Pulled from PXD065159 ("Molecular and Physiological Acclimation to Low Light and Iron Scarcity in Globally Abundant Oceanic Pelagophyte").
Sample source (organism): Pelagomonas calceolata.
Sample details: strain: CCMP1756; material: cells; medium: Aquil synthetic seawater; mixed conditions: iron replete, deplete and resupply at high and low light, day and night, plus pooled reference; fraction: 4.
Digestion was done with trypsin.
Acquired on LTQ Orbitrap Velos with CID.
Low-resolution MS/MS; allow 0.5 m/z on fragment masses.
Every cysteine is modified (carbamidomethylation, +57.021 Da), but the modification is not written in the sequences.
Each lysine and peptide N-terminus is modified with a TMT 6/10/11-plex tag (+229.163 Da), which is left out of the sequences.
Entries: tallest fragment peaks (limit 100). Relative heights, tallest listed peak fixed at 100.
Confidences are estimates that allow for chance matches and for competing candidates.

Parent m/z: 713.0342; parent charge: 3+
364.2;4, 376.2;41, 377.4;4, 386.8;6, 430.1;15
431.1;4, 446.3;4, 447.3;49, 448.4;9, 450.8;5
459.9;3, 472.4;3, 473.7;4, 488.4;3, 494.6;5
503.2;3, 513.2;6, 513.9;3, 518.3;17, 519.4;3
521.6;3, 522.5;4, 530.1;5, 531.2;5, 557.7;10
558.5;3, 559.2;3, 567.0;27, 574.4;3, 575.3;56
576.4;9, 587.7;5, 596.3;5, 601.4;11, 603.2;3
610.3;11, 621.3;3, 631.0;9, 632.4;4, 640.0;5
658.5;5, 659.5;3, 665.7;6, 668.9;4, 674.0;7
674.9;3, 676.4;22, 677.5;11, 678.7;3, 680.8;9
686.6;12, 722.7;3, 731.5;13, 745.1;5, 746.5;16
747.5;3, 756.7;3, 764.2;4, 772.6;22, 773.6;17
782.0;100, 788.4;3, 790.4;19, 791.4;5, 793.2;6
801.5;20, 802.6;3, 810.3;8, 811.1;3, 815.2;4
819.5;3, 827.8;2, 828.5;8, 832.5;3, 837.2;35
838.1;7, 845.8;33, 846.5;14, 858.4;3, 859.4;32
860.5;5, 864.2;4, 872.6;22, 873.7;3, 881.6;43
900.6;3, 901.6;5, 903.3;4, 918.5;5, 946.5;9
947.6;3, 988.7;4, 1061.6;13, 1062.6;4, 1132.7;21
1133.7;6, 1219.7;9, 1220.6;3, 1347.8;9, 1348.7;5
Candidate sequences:
  GGGSGSNISDASQNTGAAK, probability 0.99
Mods: only the fixed ones
Chemical formula: C80[13C]8H147N25[15N]2O34
Precursor error: -0.2 ppm
Matched intensity: 67%
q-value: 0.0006
From protein: Uncharacterized protein (PCAL00307_LOCUS15947, A0A6S8WJB2)
Precursor neutral mass: 2136.081 Da
Fragment ions: 376.2 is y1, 447.3 is y2, 518.3 is y3, 575.3 is y4, 676.4 is y5, 790.4 is y6, 918.5 is y7, 596.3 is y10^2+, 488.4 is b4, 632.4 is b6, 746.5 is b7, 859.4 is b8, 946.5 is b9, 473.7 is b9^2+, 1061.6 is b10, 531.2 is b10^2+, 567.0 is b11^2+, 610.3 is b12^2+, 731.5 is b14^2+, 782.0 is b15^2+, 810.3 is b16^2+, 845.8 is b17^2+, 881.6 is b18^2+, 631.0 is y11-18^2+, 557.7 is b11-18^2+, 601.4 is b12-18^2+, 801.5 is b16-18^2+, 837.2 is b17-18^2+, 872.6 is b18-18^2+, 377.4 is y1 M+1, 448.4 is y2 M+1, 519.4 is y3 M+1, 576.4 is y4 M+1, 677.5 is y5 M+1, 747.5 is b7 M+1, 791.4 is y6 M+1, 860.5 is b8 M+1, 947.6 is b9 M+1, 1062.6 is b10 M+1